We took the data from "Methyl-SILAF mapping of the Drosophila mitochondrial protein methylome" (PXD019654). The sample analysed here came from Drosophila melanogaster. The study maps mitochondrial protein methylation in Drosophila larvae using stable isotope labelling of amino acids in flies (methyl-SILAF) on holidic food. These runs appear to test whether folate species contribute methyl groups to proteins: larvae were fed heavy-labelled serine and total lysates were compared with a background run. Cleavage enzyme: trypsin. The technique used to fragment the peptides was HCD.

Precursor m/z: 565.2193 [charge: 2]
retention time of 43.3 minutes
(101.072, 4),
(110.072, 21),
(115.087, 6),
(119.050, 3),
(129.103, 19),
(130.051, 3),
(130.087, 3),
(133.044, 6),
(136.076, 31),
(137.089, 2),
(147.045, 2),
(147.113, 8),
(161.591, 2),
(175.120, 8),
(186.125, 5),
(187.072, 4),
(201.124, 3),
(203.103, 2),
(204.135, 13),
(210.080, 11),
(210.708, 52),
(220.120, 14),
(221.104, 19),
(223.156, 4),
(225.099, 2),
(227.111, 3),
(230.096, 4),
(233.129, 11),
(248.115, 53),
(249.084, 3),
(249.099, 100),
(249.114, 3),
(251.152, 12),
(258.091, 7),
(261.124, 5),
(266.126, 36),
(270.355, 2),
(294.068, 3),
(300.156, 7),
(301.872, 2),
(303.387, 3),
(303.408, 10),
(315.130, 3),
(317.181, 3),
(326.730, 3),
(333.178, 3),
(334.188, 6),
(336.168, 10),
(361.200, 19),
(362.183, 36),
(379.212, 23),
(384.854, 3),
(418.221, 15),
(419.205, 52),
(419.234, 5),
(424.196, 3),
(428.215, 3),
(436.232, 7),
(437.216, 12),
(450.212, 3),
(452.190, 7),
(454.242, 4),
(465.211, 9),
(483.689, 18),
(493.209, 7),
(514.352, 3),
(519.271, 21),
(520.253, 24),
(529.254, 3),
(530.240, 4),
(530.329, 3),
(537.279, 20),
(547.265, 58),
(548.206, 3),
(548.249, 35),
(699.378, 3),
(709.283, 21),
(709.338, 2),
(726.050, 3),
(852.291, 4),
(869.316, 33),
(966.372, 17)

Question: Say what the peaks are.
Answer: y1+ +K at 147.113; y2+ +G at 204.135; y3+ +E at 333.178; y4+ +C[Carbamidomethyl] at 493.209; y6+ +SE at 709.283; y7+ +C[Carbamidomethyl] at 869.316; y8+ +P at 966.372; y8++ at 483.689; b2+ +YP at 261.124; y1-H2O+ at 129.103; y1-NH3+ at 130.087; y2-H2O+ at 186.125; y7-NH3+ at 852.291; a2+ at 233.129; imm C(cam) at 133.044; imm Y at 136.076

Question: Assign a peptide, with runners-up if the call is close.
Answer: YPC[Carbamidomethyl]SEC[Carbamidomethyl]EGK
Estimated confidence: very high
Close rivals: n/a

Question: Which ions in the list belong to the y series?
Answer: y1, y2, y3, y4, y6, y7 and y8.

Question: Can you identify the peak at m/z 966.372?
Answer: Peak at m/z 966.372, assigned y8+: the last 8 residues (PCSECEGK), charge 1+.